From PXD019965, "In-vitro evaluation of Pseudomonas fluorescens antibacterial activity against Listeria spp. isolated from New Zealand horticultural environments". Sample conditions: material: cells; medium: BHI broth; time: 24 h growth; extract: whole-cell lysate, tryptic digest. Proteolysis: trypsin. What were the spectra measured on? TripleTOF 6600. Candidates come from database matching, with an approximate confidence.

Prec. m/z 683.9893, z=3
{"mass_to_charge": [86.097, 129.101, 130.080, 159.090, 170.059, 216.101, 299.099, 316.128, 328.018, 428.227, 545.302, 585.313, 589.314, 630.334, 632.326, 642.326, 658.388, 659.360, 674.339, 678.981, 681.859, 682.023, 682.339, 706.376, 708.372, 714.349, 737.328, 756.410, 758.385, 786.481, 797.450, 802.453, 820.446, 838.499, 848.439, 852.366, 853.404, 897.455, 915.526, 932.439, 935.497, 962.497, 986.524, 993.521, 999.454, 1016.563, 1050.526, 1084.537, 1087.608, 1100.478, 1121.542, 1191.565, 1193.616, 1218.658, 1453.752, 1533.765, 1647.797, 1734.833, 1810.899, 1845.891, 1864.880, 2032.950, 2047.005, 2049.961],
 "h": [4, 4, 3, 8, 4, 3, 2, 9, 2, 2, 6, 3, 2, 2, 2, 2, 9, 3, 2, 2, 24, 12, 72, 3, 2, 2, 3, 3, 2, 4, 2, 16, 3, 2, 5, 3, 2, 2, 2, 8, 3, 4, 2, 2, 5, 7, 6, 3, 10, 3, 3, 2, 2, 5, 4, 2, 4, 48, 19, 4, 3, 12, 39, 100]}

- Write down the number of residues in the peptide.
  18 amino acid residues.

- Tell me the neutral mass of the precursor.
  With 1.00728 as the proton mass, (m/z − 1.00728) × 3 = 2048.946 Da.

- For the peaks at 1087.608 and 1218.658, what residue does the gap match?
  They sit 131.050 apart, and that matches methionine (M) (residue mass 131.040).

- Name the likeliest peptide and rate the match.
  WESNEDAMATEKLAEGIR [very strong, 99%]

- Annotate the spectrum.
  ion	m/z
y5	545.302
y6	658.388
y7	786.481
y8	915.526
y9	1016.563
y10	1087.608
y11	1218.658
y14	1533.765
y15	1647.797
y16	1734.833
y17 2+	932.439
b2	316.128
y14-H2O 2+	758.385
precursor	2049.961
immonium L/I	86.097
immonium W	159.090

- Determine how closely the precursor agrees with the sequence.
  The calculated value is m/z 683.9897, and the resulting error is -0.6 ppm.

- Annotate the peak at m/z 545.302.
  That's y5 at m/z 545.302, in other words the last 5 residues (AEGIR), charge 1+.

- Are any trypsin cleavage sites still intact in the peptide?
  Yes, 1; the enzyme did not cut after K12.